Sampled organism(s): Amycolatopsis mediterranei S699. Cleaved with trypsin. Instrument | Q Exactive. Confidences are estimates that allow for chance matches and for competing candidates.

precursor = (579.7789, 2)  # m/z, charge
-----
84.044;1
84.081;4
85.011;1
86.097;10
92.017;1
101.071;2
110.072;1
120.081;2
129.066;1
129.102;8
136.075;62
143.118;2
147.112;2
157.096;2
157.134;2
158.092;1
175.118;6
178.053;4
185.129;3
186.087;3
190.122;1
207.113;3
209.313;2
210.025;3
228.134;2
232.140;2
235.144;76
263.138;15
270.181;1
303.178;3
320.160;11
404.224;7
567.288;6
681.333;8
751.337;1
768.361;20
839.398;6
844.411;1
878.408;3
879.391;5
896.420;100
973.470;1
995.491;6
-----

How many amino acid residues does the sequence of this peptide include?
It contains 11 residues.

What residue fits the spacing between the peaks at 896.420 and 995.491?
The gap is 99.071, which matches valine (V), residue mass 99.068.

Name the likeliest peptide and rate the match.
YVGASNYTAGR [99%]

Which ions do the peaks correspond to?
- 896.420: y9
- 235.144: a2
- 136.075: imm Y
- 768.361: y7
- 263.138: b2
- 320.160: b3
- 129.102: int. VG-28
- 681.333: y6
- 404.224: y4
- 839.398: y8
- 567.288: y5
- 175.118: y1
- 995.491: y10
- 879.391: y9-17
- 878.408: y9-18
- 303.178: y3
- 232.140: y2
- 228.134: int. VGA
- 101.071: int. GA-28
- 157.096: int. VG
- 129.066: int. GA
- 158.092: y1-17
- 751.337: y7-17

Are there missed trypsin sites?
No missed cleavages.

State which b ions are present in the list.
b2 and b3.